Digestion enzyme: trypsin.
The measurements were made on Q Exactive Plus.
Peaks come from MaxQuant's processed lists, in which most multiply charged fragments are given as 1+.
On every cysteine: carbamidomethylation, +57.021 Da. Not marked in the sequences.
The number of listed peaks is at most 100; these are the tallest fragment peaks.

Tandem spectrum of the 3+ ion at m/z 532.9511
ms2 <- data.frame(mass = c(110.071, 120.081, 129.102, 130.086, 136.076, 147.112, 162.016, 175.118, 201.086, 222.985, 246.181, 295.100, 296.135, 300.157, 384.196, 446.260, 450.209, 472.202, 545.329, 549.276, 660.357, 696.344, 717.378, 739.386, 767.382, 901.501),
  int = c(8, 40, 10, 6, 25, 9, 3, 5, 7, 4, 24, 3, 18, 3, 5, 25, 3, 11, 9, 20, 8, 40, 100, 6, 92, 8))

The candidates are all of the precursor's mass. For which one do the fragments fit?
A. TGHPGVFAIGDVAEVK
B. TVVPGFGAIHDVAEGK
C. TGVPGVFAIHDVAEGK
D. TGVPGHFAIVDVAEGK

Choice A, TGHPGVFAIGDVAEVK. Per candidate, the matched b and y ions number 13 for A, 1 for B, 1 for C and 7 for D.

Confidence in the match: 0.99
Identified fragments:
* 110.07 = immonium H
* 120.08 = immonium F
* 129.10 = y1-H2O
* 130.09 = y1-NH3
* 147.11 = y1
* 201.09 = internal AE
* 246.18 = y2
* 296.14 = b3
* 300.16 = internal VAE
* 384.20 = b8²⁺
* 446.26 = y4
* 450.21 = b5
* 545.33 = y5
* 549.28 = b6
* 660.36 = y6
* 696.34 = b7
* 717.38 = y7
* 739.39 = y15-H2O²⁺
* 767.38 = b8
* 901.50 = y9